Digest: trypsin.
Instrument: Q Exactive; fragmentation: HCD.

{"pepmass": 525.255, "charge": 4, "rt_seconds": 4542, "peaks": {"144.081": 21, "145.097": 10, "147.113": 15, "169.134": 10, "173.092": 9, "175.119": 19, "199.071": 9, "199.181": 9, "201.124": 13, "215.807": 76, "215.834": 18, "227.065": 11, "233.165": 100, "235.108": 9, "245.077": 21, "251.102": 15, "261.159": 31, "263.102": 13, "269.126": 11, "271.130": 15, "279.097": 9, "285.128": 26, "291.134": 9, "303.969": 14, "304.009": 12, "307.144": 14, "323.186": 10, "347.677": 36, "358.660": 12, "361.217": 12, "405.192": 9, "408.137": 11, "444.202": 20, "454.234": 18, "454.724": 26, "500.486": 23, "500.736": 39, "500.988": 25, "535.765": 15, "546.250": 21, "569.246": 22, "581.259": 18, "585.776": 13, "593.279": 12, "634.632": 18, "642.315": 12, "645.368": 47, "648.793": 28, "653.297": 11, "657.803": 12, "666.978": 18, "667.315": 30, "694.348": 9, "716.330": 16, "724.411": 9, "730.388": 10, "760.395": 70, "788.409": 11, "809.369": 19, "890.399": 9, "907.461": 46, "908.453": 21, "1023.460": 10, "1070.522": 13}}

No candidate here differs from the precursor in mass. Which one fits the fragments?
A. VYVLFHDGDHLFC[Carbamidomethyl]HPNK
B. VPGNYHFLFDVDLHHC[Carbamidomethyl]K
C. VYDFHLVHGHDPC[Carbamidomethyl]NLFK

B, VPGNYHFLFDVDLHHC[Carbamidomethyl]K. Looking at matched b and y ions, we get 3 for A, 16 for B and 3 for C.

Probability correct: 0.99
Marked peaks:
y1 147.113
a2 169.134
internal PGN 269.126
y4^2+ 291.134
y2 307.144
y5^2+ 347.677
y6^2+ 405.192
y3 444.202
y7^2+ 454.724
y16^4+ 500.486
y16^4+ M+1 500.736
y16^4+ M+2 500.988
internal PGNYH 569.246
y4 581.259
y9^2+ 585.776
y15^3+ 634.632
y10^2+ 642.315
y16^3+ 666.978
y16^3+ M+1 667.315
y5 694.348
y6 809.369
y7 908.453
y8 1023.460